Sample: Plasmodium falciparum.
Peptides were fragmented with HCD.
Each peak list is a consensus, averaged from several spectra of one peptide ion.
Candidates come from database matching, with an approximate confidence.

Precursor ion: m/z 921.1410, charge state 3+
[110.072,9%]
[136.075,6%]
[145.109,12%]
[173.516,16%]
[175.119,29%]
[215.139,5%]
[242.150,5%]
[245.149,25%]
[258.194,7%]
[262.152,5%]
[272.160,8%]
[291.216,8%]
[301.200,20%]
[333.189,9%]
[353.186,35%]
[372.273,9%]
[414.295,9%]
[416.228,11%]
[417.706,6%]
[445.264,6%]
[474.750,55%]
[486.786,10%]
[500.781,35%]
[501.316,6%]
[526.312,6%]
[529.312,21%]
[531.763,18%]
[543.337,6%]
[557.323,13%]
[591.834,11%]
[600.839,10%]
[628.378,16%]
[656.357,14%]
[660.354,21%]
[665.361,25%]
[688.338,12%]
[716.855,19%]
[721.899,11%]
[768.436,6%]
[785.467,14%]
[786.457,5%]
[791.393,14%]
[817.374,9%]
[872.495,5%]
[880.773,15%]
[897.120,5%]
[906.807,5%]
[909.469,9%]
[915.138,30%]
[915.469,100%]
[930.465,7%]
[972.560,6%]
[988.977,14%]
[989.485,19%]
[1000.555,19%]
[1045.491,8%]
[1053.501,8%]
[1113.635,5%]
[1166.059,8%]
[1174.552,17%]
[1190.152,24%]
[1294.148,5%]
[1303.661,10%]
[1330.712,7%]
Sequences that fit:
1. [+144.1021]-IRELESQISELQEDLESERASR, 0.99
Modified residues: an iTRAQ 4-plex tag on the N-terminus
Formula: C111[13C]3H193N34[15N]O44
Monoisotopic mass: 2760.4012 Da
Order not fixed by the main ion series: Q12-E13, D14-L15, S17-E18
Labelled peaks:
cleaved tag	145.109
y1	175.119
internal QI	242.150
y4(2+)	245.149
b1	258.194
y2	262.152
y3	333.189
y6(2+)	353.186
b2	414.295
y7(2+)	417.706
b7(2+)	500.781
b3-NH3	526.312
y9(2+)	531.763
b3	543.337
b8(2+)	557.323
b9-H2O(2+)	591.834
b9(2+)	600.839
b10-H2O(2+)	656.357
b10(2+)	665.361
y6-NH3	688.338
y12(2+)	716.855
b11(2+)	721.899
b5-NH3	768.436
b5	785.467
b5 13C	786.457
y7-NH3	817.374
b6	872.495
precursor-H2O(3+)	915.138
precursor-NH3(3+)	915.469
y8-NH3	930.465
a7	972.560
y17(2+)	988.977
y17(2+) 13C	989.485
b7	1000.555
y9-NH3	1045.491
y18(2+)	1053.501
b8	1113.635
y20-NH3(2+)	1166.059
b21(2+)	1294.148